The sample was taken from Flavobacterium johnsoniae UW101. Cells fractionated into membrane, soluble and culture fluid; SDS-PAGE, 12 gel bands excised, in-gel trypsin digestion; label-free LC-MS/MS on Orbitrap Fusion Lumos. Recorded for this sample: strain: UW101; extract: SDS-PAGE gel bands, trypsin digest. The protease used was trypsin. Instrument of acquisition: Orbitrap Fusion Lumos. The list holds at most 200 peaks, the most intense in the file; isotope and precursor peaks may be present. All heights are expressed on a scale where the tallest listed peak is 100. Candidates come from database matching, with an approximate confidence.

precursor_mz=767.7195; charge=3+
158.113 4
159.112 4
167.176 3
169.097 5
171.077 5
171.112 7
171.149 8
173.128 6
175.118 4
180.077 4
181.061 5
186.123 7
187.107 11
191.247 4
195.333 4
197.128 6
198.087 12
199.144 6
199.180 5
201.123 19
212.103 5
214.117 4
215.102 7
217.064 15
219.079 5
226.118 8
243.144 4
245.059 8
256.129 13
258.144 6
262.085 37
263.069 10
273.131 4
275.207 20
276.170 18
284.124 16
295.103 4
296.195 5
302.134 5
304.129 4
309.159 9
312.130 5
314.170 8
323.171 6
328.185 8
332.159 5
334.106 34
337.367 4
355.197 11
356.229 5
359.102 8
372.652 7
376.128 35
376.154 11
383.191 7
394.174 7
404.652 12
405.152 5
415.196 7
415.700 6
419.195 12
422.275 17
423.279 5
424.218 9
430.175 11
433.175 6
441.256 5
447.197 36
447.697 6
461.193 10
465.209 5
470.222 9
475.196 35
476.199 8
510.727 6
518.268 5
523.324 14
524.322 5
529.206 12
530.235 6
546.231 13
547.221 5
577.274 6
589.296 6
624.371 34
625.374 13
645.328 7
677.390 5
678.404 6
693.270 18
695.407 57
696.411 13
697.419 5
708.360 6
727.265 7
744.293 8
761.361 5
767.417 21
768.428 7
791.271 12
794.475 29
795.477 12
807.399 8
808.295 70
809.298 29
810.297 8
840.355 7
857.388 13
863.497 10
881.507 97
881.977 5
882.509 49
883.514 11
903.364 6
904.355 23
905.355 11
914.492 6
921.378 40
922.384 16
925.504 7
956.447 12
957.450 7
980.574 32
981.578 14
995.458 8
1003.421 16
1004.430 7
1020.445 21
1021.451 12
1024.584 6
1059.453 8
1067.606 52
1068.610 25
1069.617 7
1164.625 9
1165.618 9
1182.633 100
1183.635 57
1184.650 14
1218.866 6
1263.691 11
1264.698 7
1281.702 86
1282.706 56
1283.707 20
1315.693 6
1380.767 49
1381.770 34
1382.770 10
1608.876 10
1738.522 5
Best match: M(ox)NNVAM(ox)DIVVDSVSVATTFKK
Posterior probability: 99%
Competing matches: -
Mods: oxidation on M1 and oxidation on M6
Calculated mass: 2300.1392 Da
Error: -1.1 ppm
Explained intensity: 78%
Backbone bonds with an ion: 18 of 20
From protein: FeS assembly protein SufB (Fjoh_1184, A5FKQ8)
Location: 124-144
Organism: Flavobacterium johnsoniae
Residues the ladder does not order: M1-N2
Ion assignments:
275.207 y2
422.275 y3
523.324 y4
624.371 y5
695.407 y6
794.475 y7
881.507 y8
441.256 y8++
980.574 y9
1067.606 y10
1182.633 y11
1281.702 y12
1380.767 y13
1608.876 y15
262.085 b2
376.128 b3
475.196 b4
546.231 b5
693.270 b6
808.295 b7
921.378 b8
1020.445 b9
677.390 y6-H2O
863.497 y8-H2O
1164.625 y11-H2O
1263.691 y12-H2O
198.087 b2-CH4SO
245.059 b2-NH3
312.130 b3-CH4SO
359.102 b3-NH3
529.206 b5-NH3
744.293 b7-CH4SO
791.271 b7-NH3
903.364 b8-H2O
904.355 b8-NH3
956.447 b9-CH4SO
1003.421 b9-NH3
447.197 a4
159.112 int. SV-CO
169.097 int. SV-H2O
171.112 int. VA
171.149 int. VV-CO
186.123 int. NV-CO
187.107 int. SV
199.144 int. VV
214.117 int. NV
215.102 int. VD
219.079 int. AM(ox)
258.144 int. SVA
263.069 int. M(ox)D
276.170 int. FK
284.124 int. VDS-H2O
302.134 int. VDS
314.170 int. VVD
328.185 int. DIV
334.106 int. AM(ox)D
376.154 int. M(ox)DI
433.175 int. VAM(ox)D
423.279 y3 13C
476.199 b4 13C
524.322 y4 13C
625.374 y5 13C
696.411 y6 13C
697.419 y6 13C2
795.477 y7 13C
809.298 b7 13C
810.297 b7 13C2
882.509 y8 13C
883.514 y8 13C2
905.355 b8-NH3 13C
922.384 b8 13C
957.450 b9-CH4SO 13C
981.578 y9 13C
1004.430 b9-NH3 13C
1021.451 b9 13C
1068.610 y10 13C
1069.617 y10 13C2
1183.635 y11 13C
1264.698 y12-H2O 13C
1282.706 y12 13C
1283.707 y12 13C2
1381.770 y13 13C
1382.770 y13 13C2